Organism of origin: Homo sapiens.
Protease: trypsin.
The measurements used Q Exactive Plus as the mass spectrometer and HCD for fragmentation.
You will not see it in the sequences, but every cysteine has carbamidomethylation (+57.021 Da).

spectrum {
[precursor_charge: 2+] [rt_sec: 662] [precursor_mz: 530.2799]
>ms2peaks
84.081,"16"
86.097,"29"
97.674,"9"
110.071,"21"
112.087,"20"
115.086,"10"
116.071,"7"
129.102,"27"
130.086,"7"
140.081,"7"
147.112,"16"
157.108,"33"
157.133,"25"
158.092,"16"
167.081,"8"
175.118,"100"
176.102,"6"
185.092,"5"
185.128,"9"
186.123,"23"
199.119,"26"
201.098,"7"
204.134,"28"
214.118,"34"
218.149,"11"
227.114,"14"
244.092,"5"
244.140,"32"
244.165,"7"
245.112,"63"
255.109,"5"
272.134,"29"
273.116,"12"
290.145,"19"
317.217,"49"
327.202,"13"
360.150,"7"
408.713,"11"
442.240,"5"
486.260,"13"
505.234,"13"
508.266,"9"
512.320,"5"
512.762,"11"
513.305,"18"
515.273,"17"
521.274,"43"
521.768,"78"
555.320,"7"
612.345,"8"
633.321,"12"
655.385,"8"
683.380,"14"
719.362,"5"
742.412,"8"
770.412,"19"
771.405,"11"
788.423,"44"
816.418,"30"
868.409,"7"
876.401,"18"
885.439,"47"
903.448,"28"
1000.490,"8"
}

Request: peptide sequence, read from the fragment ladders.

The precursor is at m/z 530.2799, its charge is 2+, and its neutral mass is 1058.545 Da.

Reading from the C-terminal end, the y series starts at water plus a proton (19.018):
y1 175.118: +156.100 = R
y2 290.145: +115.027 = tentatively D
y? 505.234: +215.089 = a gap, perhaps N + T, or Q + S
y? 719.362: +214.128 = a gap, perhaps L/I + T
y? 816.418: +97.056 = P
y? 903.448: +87.030 = S
Between the last y ion and the whole peptide (MH+): 156.10 = R

The b ions, taken from the N-terminus, build up from a proton (1.007):
b2 244.140: +243.133 = a gap, perhaps D + K, or R + S
b4 442.240: +198.100 = a gap, perhaps P + T
b5 555.320: +113.080 = L/I
b6 612.345: +57.025 = G
b7 683.380: +71.035 = A
b8 770.412: +87.032 = S
b9 885.439: +115.027 = tentatively D
Interval from the last b ion to the full peptide (MH+ less H2O): 156.10 = R

The complement of y 719.362 lies 101.04 from b 442.240: T

Partial sequence: RSPTLGAS{115.027}R. L stands for leucine or isoleucine, which have the same mass.

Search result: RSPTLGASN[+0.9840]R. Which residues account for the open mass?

115.027 = N[+0.9840] (calculated 115.027)
Calculated mass 1058.547 Da; observed 1058.545 Da.

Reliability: 99%
Assignments: y1 = 175.118 | p-NH3(2+) = 521.768 | b9 = 885.439 | p-H2O(2+) = 521.274 | y1-H2O = 157.108 | b2 = 244.140 | y8 = 816.418 | y2-H2O = 272.134 | immonium L/I = 86.097 | y9 = 903.448 | immonium R-NH3 = 112.087 | b8 = 770.412 | y2 = 290.145 | y1-NH3 = 158.092 | b2-NH3 = 227.114 | b7 = 683.380 | y5 = 505.234 | y2-NH3 = 273.116 | y8(2+) = 408.713 | a7 = 655.385 | a8 = 742.412 | int(SP-H2O) = 167.081 | b6 = 612.345 | y3-NH3 = 360.150 | b5 = 555.320 | b9-NH3 = 868.409 | int(SP) = 185.092 | b4 = 442.240 | y7 = 719.362